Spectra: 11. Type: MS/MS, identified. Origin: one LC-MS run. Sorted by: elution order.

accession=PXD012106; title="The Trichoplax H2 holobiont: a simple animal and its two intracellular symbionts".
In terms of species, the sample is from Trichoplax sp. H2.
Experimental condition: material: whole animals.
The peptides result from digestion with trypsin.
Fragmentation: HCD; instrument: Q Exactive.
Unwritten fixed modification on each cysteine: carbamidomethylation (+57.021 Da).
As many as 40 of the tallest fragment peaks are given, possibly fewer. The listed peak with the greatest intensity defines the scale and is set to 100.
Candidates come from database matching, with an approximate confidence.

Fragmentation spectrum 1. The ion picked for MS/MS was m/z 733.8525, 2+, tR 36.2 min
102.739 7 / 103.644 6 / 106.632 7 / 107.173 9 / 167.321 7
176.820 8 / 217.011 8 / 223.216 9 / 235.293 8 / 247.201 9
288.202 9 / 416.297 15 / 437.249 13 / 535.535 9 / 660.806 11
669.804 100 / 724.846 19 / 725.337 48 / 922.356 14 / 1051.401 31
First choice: SNYNDRGDEIRK - 90%
Explained intensity: 44%
Precursor neutral mass: 1465.690 Da
Ions assigned: 416.297 is y3; 437.249 is y7^2+; 660.806 is b11^2+; 724.846 is parent-H2O^2+; 725.337 is parent-NH3^2+; 922.356 is b8; 1051.401 is b9

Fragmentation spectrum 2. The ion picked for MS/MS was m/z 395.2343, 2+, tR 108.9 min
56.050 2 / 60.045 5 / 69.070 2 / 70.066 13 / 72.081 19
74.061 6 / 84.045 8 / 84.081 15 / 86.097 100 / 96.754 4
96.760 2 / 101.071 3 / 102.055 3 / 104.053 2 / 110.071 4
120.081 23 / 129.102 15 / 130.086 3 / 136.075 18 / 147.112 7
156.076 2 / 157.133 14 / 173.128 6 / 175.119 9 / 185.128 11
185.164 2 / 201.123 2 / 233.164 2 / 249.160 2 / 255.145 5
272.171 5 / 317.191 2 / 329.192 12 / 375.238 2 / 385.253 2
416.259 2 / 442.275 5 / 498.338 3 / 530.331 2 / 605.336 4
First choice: LAYLGPR - 99%
Explained intensity: 56%
Precursor neutral mass: 788.454 Da
Ions assigned: 70.066 is imm(P); 86.097 is imm(L/I); 136.075 is imm(Y); 157.133 is a2; 175.119 is y1; 185.128 is b2; 255.145 is y2-NH3; 272.171 is y2; 329.192 is y3; 442.275 is y4; 605.336 is y5

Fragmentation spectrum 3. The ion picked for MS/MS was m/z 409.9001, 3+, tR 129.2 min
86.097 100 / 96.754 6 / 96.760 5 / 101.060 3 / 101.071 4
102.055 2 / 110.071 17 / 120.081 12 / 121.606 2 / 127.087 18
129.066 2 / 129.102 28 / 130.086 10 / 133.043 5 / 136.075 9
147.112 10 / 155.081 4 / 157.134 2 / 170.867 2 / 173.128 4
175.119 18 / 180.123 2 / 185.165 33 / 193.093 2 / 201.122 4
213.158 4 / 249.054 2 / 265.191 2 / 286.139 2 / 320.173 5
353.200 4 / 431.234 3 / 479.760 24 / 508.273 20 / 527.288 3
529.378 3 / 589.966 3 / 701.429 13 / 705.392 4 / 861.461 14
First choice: VLGPCGDILKR - 99%
Explained intensity: 66%
Precursor neutral mass: 1226.678 Da
Ions assigned: 86.097 is imm(L/I); 127.087 is int(GP-CO); 133.043 is imm(C(cam)); 155.081 is int(GP); 175.119 is y1; 185.165 is a2; 213.158 is b2; 265.191 is y4^2+; 286.139 is int(GDI); 320.173 is y8^3+; 431.234 is y7^2+; 479.760 is y8^2+; 508.273 is y9^2+; 527.288 is b10^2+; 529.378 is y4; 701.429 is y6; 861.461 is y7

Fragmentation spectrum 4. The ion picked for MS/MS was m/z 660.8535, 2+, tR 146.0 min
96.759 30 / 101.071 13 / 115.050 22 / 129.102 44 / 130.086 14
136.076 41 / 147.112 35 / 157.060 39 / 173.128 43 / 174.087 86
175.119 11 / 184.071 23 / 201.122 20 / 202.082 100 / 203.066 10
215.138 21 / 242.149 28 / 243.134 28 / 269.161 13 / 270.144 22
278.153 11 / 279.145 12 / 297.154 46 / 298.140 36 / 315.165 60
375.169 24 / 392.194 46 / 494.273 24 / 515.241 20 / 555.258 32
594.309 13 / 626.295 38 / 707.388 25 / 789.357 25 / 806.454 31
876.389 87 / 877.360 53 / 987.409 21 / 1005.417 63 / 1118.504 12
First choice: SDIQAVITTSTGK - 90%
Explained intensity: 20%
Precursor neutral mass: 1319.692 Da
Ions assigned: 101.071 is imm(Q); 129.102 is y1-H2O; 130.086 is y1-NH3; 147.112 is y1; 203.066 is b2; 298.140 is b3-H2O; 494.273 is y10-H2O^2+; 515.241 is b5; 594.309 is y6; 707.388 is y7; 806.454 is y8
Probable co-eluting peptide: NSLESYAYNMK, charge 2, m/z 660.30; its peaks: 202.082 is b2; 278.153 is y2; 315.165 is b3; 392.194 is y3; 555.258 is y4; 626.295 is y5; 789.357 is y6; 876.389 is y7

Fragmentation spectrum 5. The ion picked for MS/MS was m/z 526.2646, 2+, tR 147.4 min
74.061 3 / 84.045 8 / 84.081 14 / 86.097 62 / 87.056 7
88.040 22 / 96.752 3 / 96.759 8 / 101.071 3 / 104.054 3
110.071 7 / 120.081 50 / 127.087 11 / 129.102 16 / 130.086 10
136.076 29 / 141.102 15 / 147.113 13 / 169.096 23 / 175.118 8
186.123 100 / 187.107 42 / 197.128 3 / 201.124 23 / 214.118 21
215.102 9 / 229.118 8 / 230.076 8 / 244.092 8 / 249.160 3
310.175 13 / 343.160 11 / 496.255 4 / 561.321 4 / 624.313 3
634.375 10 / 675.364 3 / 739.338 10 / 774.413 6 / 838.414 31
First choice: NVVDQWYK - 99%
Explained intensity: 50%
Precursor neutral mass: 1050.515 Da
Ions assigned: 84.045 is imm(Q-NH3); 84.081 is imm(K-NH3); 87.056 is a1; 88.040 is imm(D); 101.071 is imm(Q); 129.102 is y1-H2O; 130.086 is y1-NH3; 136.076 is imm(Y); 147.113 is y1; 186.123 is a2; 214.118 is b2; 310.175 is y2; 343.160 is int(VDQ); 496.255 is y3; 624.313 is y4; 739.338 is y5; 838.414 is y6

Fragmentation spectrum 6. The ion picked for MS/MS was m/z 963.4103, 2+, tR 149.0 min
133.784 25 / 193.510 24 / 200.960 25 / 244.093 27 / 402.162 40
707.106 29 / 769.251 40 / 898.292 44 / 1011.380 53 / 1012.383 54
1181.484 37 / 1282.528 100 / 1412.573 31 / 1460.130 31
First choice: ISANEETGILENCCCR - 90%
Explained intensity: 71%
Precursor neutral mass: 1924.806 Da
Ions assigned: 244.093 is int(NE); 402.162 is int(SANE); 769.251 is y5; 898.292 is y6; 1011.380 is y7; 1012.383 is y7 isotope; 1181.484 is y9; 1282.528 is y10

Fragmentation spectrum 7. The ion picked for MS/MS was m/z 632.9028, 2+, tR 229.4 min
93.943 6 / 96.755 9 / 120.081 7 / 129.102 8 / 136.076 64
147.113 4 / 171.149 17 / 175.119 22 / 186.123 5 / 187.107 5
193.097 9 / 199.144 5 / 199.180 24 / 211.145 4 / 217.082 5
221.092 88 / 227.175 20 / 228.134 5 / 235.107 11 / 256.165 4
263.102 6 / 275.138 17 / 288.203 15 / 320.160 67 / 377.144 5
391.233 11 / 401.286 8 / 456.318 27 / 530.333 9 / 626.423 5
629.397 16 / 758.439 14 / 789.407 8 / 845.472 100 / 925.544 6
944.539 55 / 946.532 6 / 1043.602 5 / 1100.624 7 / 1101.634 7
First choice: ILLNNAAVPLVK - 90%
Explained intensity: 13%
Precursor neutral mass: 1263.791 Da
Ions assigned: 129.102 is y1-H2O; 147.113 is y1; 199.180 is a2; 227.175 is b2; 456.318 is y4; 626.423 is y6; 925.544 is y9
Probable co-eluting peptide: YGVVSEVELLR, charge 2, m/z 632.35; its peaks: 175.119 is y1; 221.092 is b2; 288.203 is y2; 320.160 is b3; 401.286 is y3; 629.397 is y5; 758.439 is y6; 845.472 is y7; 944.539 is y8; 1043.602 is y9; 1100.624 is y10

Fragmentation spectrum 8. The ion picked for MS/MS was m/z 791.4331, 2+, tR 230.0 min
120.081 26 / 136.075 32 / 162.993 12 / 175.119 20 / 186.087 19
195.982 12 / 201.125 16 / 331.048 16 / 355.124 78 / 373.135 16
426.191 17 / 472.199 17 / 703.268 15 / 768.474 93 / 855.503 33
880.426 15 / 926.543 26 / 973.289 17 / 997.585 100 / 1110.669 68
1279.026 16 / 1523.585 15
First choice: EAGDVIAASPAALQLR - 90%
Explained intensity: 67%
Precursor neutral mass: 1580.852 Da
Ions assigned: 175.119 is y1; 355.124 is b4-H2O; 373.135 is b4; 472.199 is b5; 768.474 is y7; 855.503 is y8; 926.543 is y9; 997.585 is y10; 1110.669 is y11

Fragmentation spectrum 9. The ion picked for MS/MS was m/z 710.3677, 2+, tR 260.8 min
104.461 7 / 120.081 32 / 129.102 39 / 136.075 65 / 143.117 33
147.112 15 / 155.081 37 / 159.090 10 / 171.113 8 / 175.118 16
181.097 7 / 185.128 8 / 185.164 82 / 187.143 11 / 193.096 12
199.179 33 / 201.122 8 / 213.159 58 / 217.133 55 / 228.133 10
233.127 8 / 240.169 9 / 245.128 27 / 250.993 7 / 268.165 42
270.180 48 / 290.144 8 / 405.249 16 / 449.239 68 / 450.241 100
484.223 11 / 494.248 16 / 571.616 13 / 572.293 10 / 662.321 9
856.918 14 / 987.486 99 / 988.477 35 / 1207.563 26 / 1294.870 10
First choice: IVGYPLDSVWDR - 99%
Explained intensity: 39%
Precursor neutral mass: 1418.721 Da
Ions assigned: 136.075 is imm(Y); 159.090 is imm(W); 175.118 is y1; 185.164 is a2; 213.159 is b2; 270.180 is b3; 290.144 is y2; 494.248 is y8^2+; 662.321 is y5; 987.486 is y8; 1207.563 is y10

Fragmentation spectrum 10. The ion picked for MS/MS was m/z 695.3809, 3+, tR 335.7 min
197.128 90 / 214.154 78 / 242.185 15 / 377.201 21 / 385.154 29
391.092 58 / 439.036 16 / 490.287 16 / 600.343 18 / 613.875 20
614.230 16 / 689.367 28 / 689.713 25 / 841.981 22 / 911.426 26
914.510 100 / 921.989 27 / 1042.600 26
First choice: QICDDIIALKPDLVITEK - 90%
Explained intensity: 80%
Precursor neutral mass: 2083.121 Da
Ions assigned: 214.154 is a2; 242.185 is int(LK); 377.201 is y3; 385.154 is b3-NH3; 391.092 is int(CDD); 490.287 is y4; 613.875 is y11^2+; 614.230 is b5-H2O; 689.367 is parent-H2O^3+; 689.713 is parent-NH3^3+; 841.981 is y15^2+; 911.426 is b8-H2O; 914.510 is y8; 921.989 is y16^2+; 1042.600 is y9

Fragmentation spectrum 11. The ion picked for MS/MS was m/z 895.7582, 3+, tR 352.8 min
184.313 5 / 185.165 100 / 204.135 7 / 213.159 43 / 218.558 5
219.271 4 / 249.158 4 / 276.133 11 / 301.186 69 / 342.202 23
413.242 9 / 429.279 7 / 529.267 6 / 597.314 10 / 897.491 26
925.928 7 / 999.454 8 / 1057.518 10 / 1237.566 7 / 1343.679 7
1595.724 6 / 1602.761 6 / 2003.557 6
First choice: LVEAFQFTDEYGEVCPANWKPGK - 90%
Explained intensity: 87%
Precursor neutral mass: 2684.253 Da
Ions assigned: 185.165 is a2; 204.135 is y2; 213.159 is b2; 276.133 is int(FQ); 301.186 is y3; 342.202 is b3; 413.242 is b4; 429.279 is y4; 529.267 is y9^2+; 597.314 is int(PANWK); 897.491 is y8; 925.928 is y16^2+; 999.454 is y17^2+; 1057.518 is y9